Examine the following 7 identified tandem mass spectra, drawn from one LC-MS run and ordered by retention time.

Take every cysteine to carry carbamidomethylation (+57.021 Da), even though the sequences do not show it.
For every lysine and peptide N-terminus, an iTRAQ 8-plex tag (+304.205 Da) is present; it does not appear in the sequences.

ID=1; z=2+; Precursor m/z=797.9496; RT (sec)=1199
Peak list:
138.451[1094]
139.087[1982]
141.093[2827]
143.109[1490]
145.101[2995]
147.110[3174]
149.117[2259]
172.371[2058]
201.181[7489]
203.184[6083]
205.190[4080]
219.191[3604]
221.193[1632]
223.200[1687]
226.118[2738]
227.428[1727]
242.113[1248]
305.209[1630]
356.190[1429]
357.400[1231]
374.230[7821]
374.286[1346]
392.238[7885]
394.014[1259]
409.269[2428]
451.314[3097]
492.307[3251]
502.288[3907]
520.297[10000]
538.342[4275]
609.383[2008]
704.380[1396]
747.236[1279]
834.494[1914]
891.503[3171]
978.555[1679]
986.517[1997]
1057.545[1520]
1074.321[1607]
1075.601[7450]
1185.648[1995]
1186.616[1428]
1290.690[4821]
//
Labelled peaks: {"451.314": "y1 +K", "538.342": "y2 +S", "609.383": "y3 +A", "834.494": "y5 +PQ", "891.503": "y6 +G", "978.555": "y7 +S", "1075.601": "y8 +P", "392.238": "b1 +S", "520.297": "b2 +Q", "704.380": "b4 +PS", "986.517": "b7 +GPQ", "1057.545": "b8 +A", "1185.648": "y9-H2O", "1186.616": "y9-NH3", "502.288": "b2-H2O", "492.307": "a2", "226.118": "internal QP", "242.113": "internal PSG", "305.209": "tag ion"}
Assignment: SQPSGPQASK (99%)
From protein: Synaptopodin-2 (SYNPO2, A0A452FLZ7); Position in protein: 937-946; Taxon: Capra hircus

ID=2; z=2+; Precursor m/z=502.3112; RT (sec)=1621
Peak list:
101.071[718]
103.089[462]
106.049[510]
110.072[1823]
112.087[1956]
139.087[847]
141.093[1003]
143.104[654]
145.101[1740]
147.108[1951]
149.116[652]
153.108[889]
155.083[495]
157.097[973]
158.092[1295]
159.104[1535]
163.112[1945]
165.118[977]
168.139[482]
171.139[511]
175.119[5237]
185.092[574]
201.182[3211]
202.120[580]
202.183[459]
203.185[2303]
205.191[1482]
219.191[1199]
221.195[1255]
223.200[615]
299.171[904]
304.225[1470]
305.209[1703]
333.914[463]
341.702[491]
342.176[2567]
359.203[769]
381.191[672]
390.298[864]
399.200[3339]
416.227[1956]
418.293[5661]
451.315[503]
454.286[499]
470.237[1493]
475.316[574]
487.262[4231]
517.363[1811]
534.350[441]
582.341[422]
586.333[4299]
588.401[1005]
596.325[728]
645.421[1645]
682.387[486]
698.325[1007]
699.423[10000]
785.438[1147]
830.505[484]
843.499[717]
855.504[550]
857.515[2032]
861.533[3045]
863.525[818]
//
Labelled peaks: {"175.119": "y1 +R", "359.203": "y3 +PS", "416.227": "y4 +G", "487.262": "y5 +A", "586.333": "y6 +V", "418.293": "b1 +L", "517.363": "b2 +V", "588.401": "b3 +A", "645.421": "b4 +G", "158.092": "y1-NH3", "342.176": "y3-NH3", "399.200": "y4-NH3", "470.237": "y5-NH3", "390.298": "a1", "112.087": "R-NH3 immonium"}
Assignment: LVAGPSR (95%)

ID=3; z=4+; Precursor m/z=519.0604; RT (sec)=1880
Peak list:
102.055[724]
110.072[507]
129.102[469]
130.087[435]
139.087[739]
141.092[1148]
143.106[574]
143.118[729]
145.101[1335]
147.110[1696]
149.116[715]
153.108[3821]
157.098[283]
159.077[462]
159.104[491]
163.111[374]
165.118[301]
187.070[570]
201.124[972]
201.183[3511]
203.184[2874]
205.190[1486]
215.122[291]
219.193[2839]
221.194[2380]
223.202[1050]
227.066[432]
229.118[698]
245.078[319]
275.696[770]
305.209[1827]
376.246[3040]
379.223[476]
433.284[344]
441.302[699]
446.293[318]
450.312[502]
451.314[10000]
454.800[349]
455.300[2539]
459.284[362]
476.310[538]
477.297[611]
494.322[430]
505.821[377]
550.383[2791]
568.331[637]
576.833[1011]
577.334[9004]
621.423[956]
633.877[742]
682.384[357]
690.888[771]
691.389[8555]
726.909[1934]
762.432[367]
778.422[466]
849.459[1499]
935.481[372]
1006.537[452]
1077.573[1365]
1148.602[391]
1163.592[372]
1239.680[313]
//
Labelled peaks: {"451.314": "y1 +K", "550.383": "y2 +V", "275.696": "y2²⁺", "621.423": "y3 +A", "376.246": "b1 +A", "477.297": "b2 +T", "455.300": "b3²⁺ +K", "577.334": "b5²⁺ +ED", "633.877": "b6²⁺ +I", "691.389": "b7²⁺ +D", "726.909": "b8²⁺ +A", "762.432": "b9²⁺ +A", "459.284": "b2-H2O", "446.293": "b3-H2O²⁺", "568.331": "b5-H2O²⁺", "682.384": "b7-H2O²⁺", "159.077": "internal DA-CO", "187.070": "internal DA", "201.124": "internal DI-CO", "227.066": "internal ED-H2O", "229.118": "internal DI", "245.078": "internal ED", "778.422": "internal TKED", "102.055": "E immonium", "305.209": "tag ion"}
Assignment: ATKEDIDAAVK (99%)
From protein: Bifunctional glutamate/proline--tRNA ligase (EPRS1, A0A452FIH7); Position in protein: 778-788; Taxon: Capra hircus

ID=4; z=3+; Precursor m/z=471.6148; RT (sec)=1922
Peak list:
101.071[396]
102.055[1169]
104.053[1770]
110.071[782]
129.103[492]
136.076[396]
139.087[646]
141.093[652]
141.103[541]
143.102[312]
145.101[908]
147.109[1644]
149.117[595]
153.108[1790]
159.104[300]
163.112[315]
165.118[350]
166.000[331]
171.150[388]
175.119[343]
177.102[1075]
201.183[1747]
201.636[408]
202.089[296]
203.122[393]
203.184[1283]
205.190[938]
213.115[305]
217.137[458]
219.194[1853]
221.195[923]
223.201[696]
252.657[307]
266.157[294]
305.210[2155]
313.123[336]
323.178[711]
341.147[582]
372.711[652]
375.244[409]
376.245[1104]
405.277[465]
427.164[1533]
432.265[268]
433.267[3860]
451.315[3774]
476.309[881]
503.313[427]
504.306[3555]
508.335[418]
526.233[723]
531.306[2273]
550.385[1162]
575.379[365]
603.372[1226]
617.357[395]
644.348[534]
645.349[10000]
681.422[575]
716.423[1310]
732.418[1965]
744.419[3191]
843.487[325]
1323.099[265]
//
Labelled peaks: {"451.315": "y1 +K", "550.385": "y2 +V", "681.422": "y3 +M", "433.267": "b1 +Q", "504.306": "b2 +A", "603.372": "b3 +V", "732.418": "b4 +E", "405.277": "a1", "476.309": "a2", "575.379": "a3", "101.071": "Q immonium", "102.055": "E immonium", "104.053": "M immonium", "305.210": "tag ion"}
Assignment: QAVEMVK (99%)

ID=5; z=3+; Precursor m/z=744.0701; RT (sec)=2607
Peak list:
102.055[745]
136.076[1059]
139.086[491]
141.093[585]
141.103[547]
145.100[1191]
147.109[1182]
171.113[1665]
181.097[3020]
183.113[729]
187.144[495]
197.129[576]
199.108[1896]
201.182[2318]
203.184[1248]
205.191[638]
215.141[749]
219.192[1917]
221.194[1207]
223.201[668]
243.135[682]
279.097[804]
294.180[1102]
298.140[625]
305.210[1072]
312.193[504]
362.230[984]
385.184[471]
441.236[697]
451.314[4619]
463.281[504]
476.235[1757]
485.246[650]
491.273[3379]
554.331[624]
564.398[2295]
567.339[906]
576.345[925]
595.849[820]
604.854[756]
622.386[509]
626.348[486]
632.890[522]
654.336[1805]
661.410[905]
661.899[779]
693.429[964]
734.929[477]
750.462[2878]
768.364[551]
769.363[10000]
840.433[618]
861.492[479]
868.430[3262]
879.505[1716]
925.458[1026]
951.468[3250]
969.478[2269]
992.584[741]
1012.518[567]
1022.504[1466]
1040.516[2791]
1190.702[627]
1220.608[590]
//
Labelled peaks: {"451.314": "y1 +K", "564.398": "y2 +L", "750.462": "y4 +GE", "879.505": "y5 +E", "992.584": "y6 +L", "595.849": "y8²⁺ +PT", "362.230": "b1 +G", "491.273": "b2 +E", "654.336": "b3 +Y", "769.363": "b4 +D", "868.430": "b5 +V", "969.478": "b6 +T", "1040.516": "b7 +A", "861.492": "y5-H2O", "951.468": "b6-H2O", "1022.504": "b7-H2O", "1220.608": "b9-H2O", "463.281": "a2", "626.348": "a3", "840.433": "a5", "1012.518": "a7", "171.113": "internal PT-CO", "181.097": "internal PT-H2O", "199.108": "internal PT", "243.135": "internal LE", "279.097": "internal YD", "102.055": "E immonium", "136.076": "Y immonium", "305.210": "tag ion"}
Assignment: GEYDVTAPTLEGELK (99%)

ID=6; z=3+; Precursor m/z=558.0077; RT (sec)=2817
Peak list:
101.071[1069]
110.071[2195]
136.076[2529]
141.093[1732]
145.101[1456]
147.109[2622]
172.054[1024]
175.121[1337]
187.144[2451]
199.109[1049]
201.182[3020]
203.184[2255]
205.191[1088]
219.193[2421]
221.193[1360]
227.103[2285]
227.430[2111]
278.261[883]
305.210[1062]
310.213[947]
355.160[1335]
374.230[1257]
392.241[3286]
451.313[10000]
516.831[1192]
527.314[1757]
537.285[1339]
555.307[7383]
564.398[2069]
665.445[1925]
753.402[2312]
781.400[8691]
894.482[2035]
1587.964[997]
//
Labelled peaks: {"451.313": "y1 +K", "564.398": "y2 +L", "665.445": "y3 +T", "392.241": "b1 +S", "555.307": "b2 +Y", "781.400": "b4 +PE", "894.482": "b5 +I", "527.314": "a2", "753.402": "a4", "199.109": "internal PE-CO", "227.103": "internal PE", "136.076": "Y immonium", "305.210": "tag ion"}
Assignment: SYPEILTLK (99%)
From protein: Autotaxin (ENPP2, A0A452F4A1); Position in protein: 866-874; Taxon: Capra hircus

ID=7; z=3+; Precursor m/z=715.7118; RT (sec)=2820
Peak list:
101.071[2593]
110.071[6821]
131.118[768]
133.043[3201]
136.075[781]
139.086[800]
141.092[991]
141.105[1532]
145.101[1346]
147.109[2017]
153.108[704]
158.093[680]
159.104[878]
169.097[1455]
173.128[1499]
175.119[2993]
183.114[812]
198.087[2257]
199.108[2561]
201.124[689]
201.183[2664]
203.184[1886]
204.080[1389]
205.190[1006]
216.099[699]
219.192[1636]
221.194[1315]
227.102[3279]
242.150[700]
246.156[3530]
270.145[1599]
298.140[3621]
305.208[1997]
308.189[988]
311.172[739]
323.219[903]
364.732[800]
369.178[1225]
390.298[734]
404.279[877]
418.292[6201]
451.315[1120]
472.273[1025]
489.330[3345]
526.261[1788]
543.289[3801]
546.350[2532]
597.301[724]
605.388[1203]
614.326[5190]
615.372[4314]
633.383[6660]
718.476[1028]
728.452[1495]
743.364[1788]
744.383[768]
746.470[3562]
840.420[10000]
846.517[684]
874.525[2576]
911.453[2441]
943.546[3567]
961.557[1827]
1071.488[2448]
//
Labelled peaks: {"175.119": "y1 +R", "246.156": "y2 +A", "543.289": "y5 +PAE", "614.326": "y6 +A", "743.364": "y7 +E", "840.420": "y8 +P", "911.453": "y9 +A", "1071.488": "y10 +C", "418.292": "b1 +L", "489.330": "b2 +A", "546.350": "b3 +G", "633.383": "b4 +S", "746.470": "b5 +L", "874.525": "b6 +Q", "961.557": "b7 +S", "158.093": "y1-NH3", "526.261": "y5-NH3", "597.301": "y6-NH3", "615.372": "b4-H2O", "728.452": "b5-H2O", "943.546": "b7-H2O", "390.298": "a1", "605.388": "a4", "718.476": "a5", "169.097": "internal AP", "173.128": "internal SL-CO", "183.114": "internal SL-H2O", "198.087": "internal QS-H2O", "199.108": "internal PE-CO", "201.124": "internal SL", "216.099": "internal QS", "227.102": "internal PE", "242.150": "internal LQ", "298.140": "internal APE", "369.178": "internal APEA", "101.071": "Q immonium", "133.043": "C(cam) immonium"}
Assignment: LAGSLQSLCAPEAPAEAR (99%)

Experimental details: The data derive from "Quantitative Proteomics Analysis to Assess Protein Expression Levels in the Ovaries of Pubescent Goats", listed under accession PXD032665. Taxon: Capra hircus. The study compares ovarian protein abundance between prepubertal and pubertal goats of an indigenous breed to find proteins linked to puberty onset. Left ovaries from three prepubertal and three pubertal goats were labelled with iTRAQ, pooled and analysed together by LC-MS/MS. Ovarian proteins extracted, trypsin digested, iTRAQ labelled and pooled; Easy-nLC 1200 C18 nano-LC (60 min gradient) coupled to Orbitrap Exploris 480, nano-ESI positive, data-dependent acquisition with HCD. Sample conditions: strain: Anhui white goat; material: ovary; itraq mix: prepubertal and pubertal ovaries. Digestion was done with trypsin.